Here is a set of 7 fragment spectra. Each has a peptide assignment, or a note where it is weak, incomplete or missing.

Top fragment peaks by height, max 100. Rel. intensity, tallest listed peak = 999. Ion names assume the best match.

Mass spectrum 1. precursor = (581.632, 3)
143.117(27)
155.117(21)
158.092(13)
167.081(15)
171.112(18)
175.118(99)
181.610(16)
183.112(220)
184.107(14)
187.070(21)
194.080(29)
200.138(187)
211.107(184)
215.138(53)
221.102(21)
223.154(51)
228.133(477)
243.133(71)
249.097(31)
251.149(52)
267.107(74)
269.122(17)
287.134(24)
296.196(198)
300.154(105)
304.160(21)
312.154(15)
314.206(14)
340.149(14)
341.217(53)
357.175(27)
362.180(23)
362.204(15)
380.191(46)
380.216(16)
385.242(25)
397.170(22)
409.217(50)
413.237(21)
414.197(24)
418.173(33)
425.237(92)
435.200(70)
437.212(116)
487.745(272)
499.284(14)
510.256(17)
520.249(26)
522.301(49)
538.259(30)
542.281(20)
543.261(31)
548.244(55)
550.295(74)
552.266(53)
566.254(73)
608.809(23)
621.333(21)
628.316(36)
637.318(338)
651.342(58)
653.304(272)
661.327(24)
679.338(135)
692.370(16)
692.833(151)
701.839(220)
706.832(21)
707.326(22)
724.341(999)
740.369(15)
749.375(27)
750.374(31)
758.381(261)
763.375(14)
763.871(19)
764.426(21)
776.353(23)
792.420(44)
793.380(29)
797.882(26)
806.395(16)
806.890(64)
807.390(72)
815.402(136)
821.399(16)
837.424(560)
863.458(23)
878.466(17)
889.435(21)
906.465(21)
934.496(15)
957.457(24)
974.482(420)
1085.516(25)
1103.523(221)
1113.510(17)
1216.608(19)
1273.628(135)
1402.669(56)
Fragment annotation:
internal GL-CO 143.117
y(1)-NH3 158.092
internal GL 171.112
y(1) 175.118
internal EG 187.070
a(2) 200.138
b(2)-NH3 211.107
internal LE-CO 215.138
internal HI-CO 223.154
b(2) 228.133
internal LE 243.133
internal EH-H2O 249.097
internal HI 251.149
internal EH 267.107
y(2)-NH3 287.134
internal LEG 300.154
y(2) 304.160
b(3) 341.217
internal NLE 357.175
internal LEH-H2O 362.180
internal LEH 380.191
internal LEGL 413.237
internal NLEG 414.197
y(3)-NH3 418.173
y(3) 435.200
internal GLEH 437.212
y(8)^2+ 487.745
b(5)-NH3 510.256
y(9)-H2O^2+ 543.261
y(9)^2+ 552.266
y(10)^2+ 608.809
y(11)-H2O^2+ 628.316
y(11)^2+ 637.318
y(5) 653.304
y(12)-H2O^2+ 692.833
y(12)^2+ 701.839
y(6) 724.341
y(13)-H2O^2+ 749.375
y(13)^2+ 758.381
y(14)-H2O^2+ 806.395
y(14)-NH3^2+ 806.890
y(14)-NH3^2+ isotope 807.390
y(14)^2+ 815.402
y(7) 837.424
a(8) 878.466
b(8)-NH3 889.435
b(8) 906.465
y(8)-NH3 957.457
y(8) 974.482
y(9)-H2O 1085.516
y(9) 1103.523
y(10) 1216.608
y(11) 1273.628
y(12) 1402.669
Candidate: LNLEGLEHIAAFMQ(deam)R
Probability: 0.99
Next best: none

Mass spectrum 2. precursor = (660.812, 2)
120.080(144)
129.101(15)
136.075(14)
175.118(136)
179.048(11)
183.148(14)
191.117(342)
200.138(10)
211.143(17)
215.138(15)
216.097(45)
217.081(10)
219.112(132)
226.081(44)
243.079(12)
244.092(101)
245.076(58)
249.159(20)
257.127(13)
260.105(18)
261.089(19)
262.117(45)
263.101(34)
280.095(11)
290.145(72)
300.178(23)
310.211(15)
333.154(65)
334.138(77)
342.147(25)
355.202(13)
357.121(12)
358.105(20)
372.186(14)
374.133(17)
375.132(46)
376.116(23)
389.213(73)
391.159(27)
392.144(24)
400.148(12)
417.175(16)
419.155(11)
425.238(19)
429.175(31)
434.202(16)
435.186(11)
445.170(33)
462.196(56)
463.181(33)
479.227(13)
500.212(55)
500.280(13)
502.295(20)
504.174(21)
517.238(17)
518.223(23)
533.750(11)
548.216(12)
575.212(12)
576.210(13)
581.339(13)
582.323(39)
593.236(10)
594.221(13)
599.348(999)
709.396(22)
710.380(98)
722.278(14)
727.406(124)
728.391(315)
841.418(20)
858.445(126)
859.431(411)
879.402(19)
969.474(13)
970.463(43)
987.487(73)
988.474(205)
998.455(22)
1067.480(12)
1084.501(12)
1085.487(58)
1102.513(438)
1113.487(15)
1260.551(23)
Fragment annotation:
immonium F 120.080
y(1) 175.118
internal PI-CO 183.148
a(2) 191.117
internal PI 211.143
internal N(deam)E-CO 217.081
b(2) 219.112
internal EM-H2O 243.079
internal N(deam)E 245.076
internal MQ 260.105
internal EM 261.089
internal FN(deam) 263.101
y(2) 290.145
y(5)^2+ 300.178
internal PIV 310.211
b(3) 334.138
y(6)-H2O^2+ 355.202
internal N(deam)EM-H2O 358.105
y(3)-NH3 372.186
internal FN(deam)E-H2O 374.133
internal N(deam)EM 376.116
y(3) 389.213
internal FN(deam)E 392.144
internal PIVD 425.238
a(4) 435.186
b(4)-H2O 445.170
b(4) 463.181
y(4) 502.295
internal N(deam)EMQ 504.174
b(5)-H2O 576.210
y(5)-H2O 581.339
y(5)-NH3 582.323
b(5) 594.221
y(5) 599.348
y(6)-H2O 709.396
y(6)-NH3 710.380
b(6) 722.278
y(6) 727.406
y(7)-NH3 841.418
y(7) 858.445
y(8)-H2O 969.474
y(8)-NH3 970.463
y(8) 987.487
y(9)-H2O 1084.501
y(9)-NH3 1085.487
y(9) 1102.513
Candidate: AFN(deam)EMQPIVDR
Probability: 0.80
Next best: AFNEMQ(deam)PIVDR [0.20]

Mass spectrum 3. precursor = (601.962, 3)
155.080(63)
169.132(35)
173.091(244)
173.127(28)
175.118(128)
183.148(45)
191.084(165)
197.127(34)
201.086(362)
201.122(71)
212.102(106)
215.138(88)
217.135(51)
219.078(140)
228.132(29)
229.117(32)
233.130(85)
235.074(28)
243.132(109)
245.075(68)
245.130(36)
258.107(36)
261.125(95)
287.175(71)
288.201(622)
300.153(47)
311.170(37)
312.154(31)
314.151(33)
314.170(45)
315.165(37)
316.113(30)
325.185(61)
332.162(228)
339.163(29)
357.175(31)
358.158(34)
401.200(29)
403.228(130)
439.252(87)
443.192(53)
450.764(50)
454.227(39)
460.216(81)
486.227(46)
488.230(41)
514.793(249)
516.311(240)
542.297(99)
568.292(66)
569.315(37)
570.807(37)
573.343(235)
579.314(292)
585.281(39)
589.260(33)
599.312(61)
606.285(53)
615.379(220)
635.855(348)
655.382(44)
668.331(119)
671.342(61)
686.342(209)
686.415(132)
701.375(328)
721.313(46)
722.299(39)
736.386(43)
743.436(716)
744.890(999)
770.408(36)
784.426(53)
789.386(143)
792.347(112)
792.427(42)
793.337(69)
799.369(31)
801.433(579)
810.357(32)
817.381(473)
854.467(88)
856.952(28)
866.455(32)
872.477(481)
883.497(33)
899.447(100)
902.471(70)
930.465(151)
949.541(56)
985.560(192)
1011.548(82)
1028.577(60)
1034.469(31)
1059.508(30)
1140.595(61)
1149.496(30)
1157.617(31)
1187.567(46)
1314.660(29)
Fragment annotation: nothing assigned
Candidate: unknown

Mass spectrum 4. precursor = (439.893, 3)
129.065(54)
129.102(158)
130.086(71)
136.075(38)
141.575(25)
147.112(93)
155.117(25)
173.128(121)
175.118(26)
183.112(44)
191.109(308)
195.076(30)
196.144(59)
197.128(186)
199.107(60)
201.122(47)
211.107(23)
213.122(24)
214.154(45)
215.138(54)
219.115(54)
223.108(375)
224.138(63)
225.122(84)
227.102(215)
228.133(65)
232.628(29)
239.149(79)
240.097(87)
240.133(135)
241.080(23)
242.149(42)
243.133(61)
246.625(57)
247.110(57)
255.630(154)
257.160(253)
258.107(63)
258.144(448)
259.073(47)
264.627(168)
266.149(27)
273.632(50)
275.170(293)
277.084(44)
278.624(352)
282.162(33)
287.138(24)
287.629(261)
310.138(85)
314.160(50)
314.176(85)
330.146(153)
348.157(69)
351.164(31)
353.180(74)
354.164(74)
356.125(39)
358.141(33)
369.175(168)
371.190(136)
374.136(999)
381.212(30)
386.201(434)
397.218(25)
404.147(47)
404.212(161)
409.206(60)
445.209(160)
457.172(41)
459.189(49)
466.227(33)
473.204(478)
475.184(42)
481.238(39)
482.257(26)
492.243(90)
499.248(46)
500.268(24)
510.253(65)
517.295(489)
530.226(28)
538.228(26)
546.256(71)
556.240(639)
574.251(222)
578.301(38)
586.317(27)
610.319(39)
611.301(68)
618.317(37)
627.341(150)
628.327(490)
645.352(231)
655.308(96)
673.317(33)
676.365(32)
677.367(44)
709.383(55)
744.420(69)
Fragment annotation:
y(1)-H2O 129.102
y(1)-NH3 130.086
y(1) 147.112
internal VT-CO 173.128
internal VT-H2O 183.112
a(2) 199.107
internal VT 201.122
internal QL-CO 214.154
internal LE-CO 215.138
internal M(ox)V-CO 219.115
internal LE-H2O 225.122
b(2) 227.102
internal VQ 228.133
internal EQ-H2O 240.097
internal QL 242.149
internal LE 243.133
internal M(ox)V 247.110
y(2)-H2O 257.160
internal EQ 258.107
y(2)-NH3 258.144
internal EM(ox)-H2O 259.073
y(2) 275.170
internal EM(ox) 277.084
b(3)-CH4SO 310.138
y(5)-H2O^2+ 314.176
internal M(ox)VT-H2O 330.146
internal M(ox)VT 348.157
internal QLE-H2O 353.180
b(3)-H2O 356.125
internal QLE 371.190
b(3) 374.136
y(3)-H2O 386.201
y(3) 404.212
b(4)-CH4SO 409.206
a(4) 445.209
b(4) 473.204
internal QLEQ 499.248
y(4)-NH3 500.268
b(5)-CH4SO 510.253
y(4) 517.295
a(5) 546.256
b(5)-H2O 556.240
b(5) 574.251
y(5)-H2O 627.341
y(5)-NH3 628.327
y(5) 645.352
b(6)-H2O 655.308
b(6) 673.317
y(6) 744.420
Candidate: PEM(ox)VTVQLEQK
Probability: 0.99
Next best: none

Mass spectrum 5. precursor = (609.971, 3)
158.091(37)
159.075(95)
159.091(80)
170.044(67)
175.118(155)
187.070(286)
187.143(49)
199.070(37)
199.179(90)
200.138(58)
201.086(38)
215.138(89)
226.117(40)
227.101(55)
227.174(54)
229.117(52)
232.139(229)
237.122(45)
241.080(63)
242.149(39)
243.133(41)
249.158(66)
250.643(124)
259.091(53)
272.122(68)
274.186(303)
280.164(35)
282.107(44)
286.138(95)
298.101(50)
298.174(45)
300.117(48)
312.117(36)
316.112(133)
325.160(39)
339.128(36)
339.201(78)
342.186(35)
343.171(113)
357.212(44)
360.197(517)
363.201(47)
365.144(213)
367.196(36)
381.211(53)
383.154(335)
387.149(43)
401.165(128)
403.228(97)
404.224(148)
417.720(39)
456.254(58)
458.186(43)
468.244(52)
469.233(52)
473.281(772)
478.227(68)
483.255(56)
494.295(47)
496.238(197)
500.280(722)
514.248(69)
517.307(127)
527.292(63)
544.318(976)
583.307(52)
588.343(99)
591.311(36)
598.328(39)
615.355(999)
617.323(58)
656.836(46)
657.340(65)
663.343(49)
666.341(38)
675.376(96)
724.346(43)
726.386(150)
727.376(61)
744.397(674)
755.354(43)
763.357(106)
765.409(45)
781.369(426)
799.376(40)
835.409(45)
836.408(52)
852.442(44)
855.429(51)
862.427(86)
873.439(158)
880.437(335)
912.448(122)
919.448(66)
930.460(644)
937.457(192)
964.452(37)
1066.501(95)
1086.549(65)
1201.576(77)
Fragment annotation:
y(1)-NH3 158.091
internal GE-CO 159.075
y(1) 175.118
internal GE 187.070
internal TI-CO 187.143
b(2) 199.070
internal II-CO 199.179
internal EA 201.086
internal TI 215.138
internal II 227.174
internal ID 229.117
y(2) 232.139
internal EE-H2O 241.080
internal IQ 242.149
internal EE 259.091
a(3) 272.122
b(3)-H2O 282.107
internal T(-h2o)TT 286.138
internal GEE-H2O 298.101
b(3) 300.117
internal GEE 316.112
y(3)-H2O 342.186
y(3)-NH3 343.171
y(3) 360.197
b(4)-H2O 383.154
internal GEEA 387.149
b(4) 401.165
y(4)-NH3 456.254
y(4) 473.281
b(5)-H2O 496.238
b(5) 514.248
y(5)-NH3 527.292
y(5) 544.318
y(6)-NH3 598.328
y(6) 615.355
b(7)-H2O 724.346
y(7)-H2O 726.386
y(7)-NH3 727.376
y(7) 744.397
b(8)-H2O 781.369
b(8) 799.376
y(8)-H2O 855.429
y(8) 873.439
b(9)-H2O 880.437
y(9)-H2O 912.448
y(9) 930.460
b(10)-H2O 937.457
b(11)-H2O 1066.501
y(11) 1086.549
y(12) 1201.576
Candidate: DT(-h2o)TTIIDGVGEEAAIQGR
Probability: 0.30
Next best: D(-h2o)TTTIIDGVGEEAAIQGR [0.30]; DTT(-h2o)TIIDGVGEEAAIQGR [0.25]

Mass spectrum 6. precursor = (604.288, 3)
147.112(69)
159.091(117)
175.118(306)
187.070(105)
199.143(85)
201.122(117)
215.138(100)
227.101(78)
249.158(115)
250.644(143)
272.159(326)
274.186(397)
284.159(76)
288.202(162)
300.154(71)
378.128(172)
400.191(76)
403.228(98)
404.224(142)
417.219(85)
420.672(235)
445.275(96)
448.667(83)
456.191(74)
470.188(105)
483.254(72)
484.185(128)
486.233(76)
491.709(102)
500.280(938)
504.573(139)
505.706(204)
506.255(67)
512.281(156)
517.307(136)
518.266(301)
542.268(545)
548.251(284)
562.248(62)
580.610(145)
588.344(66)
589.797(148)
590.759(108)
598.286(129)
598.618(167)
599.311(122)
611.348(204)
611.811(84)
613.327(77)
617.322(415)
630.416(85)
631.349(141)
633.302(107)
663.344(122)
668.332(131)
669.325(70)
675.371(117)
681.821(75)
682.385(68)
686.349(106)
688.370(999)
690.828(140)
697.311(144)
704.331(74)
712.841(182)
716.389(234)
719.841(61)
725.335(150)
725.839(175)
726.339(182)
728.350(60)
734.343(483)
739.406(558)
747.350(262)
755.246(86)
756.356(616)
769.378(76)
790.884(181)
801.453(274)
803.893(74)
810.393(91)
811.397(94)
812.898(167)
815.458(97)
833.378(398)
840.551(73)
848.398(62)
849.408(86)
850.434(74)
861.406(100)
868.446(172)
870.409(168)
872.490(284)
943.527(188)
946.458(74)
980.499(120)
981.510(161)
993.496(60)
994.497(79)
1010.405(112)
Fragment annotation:
y(1) 175.118
b(2) 187.070
a(3) 272.159
b(3) 300.154
y(3)-NH3 400.191
y(3) 417.219
y(14)^3+ 504.573
y(4) 518.266
y(15)^3+ 542.268
y(16)^3+ 580.610
p-H2O^3+ 598.286
p-NH3^3+ 598.618
y(5) 631.349
y(12)^2+ 669.325
y(6) 688.370
y(13)-NH3^2+ 704.331
y(13)^2+ 712.841
y(14)-H2O^2+ 747.350
b(7) 755.246
y(14)^2+ 756.356
y(7) 801.453
y(15)-H2O^2+ 803.893
y(15)^2+ 812.898
y(16)-H2O^2+ 861.406
y(16)^2+ 870.409
y(8) 872.490
y(9) 943.527
b(10) 1010.405
Candidate: ADISSDQIAAIGITNQR plus a calcium ion in place of two protons (+37.947 Da), site not determined
Probability: 0.90
Next best: none

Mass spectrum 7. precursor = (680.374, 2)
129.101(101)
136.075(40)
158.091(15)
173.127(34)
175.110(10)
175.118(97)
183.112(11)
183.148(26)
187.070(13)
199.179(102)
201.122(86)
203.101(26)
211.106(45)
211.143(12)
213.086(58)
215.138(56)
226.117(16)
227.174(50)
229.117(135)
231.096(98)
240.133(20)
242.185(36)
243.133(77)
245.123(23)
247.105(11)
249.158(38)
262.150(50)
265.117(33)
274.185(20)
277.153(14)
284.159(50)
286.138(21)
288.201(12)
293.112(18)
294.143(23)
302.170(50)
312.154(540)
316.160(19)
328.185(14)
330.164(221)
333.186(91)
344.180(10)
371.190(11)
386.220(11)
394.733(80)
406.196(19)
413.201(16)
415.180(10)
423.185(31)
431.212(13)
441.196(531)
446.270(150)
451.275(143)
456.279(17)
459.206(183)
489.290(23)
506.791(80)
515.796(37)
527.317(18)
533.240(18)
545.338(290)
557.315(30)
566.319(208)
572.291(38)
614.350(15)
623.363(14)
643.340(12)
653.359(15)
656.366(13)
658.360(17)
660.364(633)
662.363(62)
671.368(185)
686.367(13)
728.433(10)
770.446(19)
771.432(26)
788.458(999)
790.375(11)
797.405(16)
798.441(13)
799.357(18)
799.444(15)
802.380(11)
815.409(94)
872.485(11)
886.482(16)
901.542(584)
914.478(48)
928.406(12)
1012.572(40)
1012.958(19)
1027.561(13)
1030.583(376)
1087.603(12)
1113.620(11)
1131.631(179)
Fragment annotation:
y(1)-NH3 158.091
y(1) 175.118
a(2) 201.122
internal TE-CO 203.101
b(2)-H2O 211.106
internal TE-H2O 213.086
internal LT 215.138
b(2) 229.117
internal TE 231.096
internal IK 242.185
internal EI 243.133
y(2)-NH3 245.123
y(2) 262.150
a(3) 302.170
b(3)-H2O 312.154
y(3)-NH3 316.160
internal DVL 328.185
b(3) 330.164
y(3) 333.186
internal LTE 344.180
y(7)-NH3^2+ 386.220
y(7)^2+ 394.733
a(4) 431.212
b(4)-H2O 441.196
y(4) 446.270
y(8)^2+ 451.275
internal IKDV 456.279
b(4) 459.206
y(9)-H2O^2+ 506.791
y(9)^2+ 515.796
y(5) 545.338
y(10)-H2O^2+ 557.315
y(10)^2+ 566.319
b(5) 572.291
y(11)-NH3^2+ 614.350
y(6)-NH3 643.340
y(6) 660.364
p-H2O^2+ 671.368
y(7)-H2O 770.446
y(7)-NH3 771.432
y(7) 788.458
b(7)-H2O 797.405
b(7) 815.409
a(8) 886.482
y(8) 901.542
b(8) 914.478
y(9)-H2O 1012.572
b(9) 1027.561
y(9) 1030.583
y(10)-H2O 1113.620
y(10) 1131.631
Candidate: (fo)-SLTEIKDVLASR
Probability: 0.85
Next best: none

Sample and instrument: The peptides come from proteins digested with trypsin. Fragmentation by HCD; spectra measured on Orbitrap Fusion Lumos.